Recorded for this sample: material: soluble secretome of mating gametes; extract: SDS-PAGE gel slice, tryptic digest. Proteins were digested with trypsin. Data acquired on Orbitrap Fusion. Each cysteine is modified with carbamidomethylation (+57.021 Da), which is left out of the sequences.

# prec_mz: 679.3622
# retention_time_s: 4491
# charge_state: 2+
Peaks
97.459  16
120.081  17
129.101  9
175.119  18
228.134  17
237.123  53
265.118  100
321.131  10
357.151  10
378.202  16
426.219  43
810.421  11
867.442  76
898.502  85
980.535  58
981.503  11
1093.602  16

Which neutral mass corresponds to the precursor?
1356.710 Da, the result of (m/z minus 1.00728) times 2.

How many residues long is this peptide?
It contains 12 residues.

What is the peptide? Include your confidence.
TYIIGGIVDHNR
Match probability: 99%

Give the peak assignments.
y1 +R at 175.12, y3 +HN at 426.22, y7 at 810.42, y8 +G at 867.44, y10 +II at 1093.60, b2 +TY at 265.12, b3 +I at 378.20, a2 at 237.12, internal IGG at 228.13

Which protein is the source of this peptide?
tRNA (guanine(9)-N(1))-methyltransferase (CHLRE_06g278500v5, A0A2K3DPJ9), residues 249 to 260.

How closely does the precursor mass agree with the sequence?
Calculation gives m/z 679.3648, hence an error of -3.8 ppm.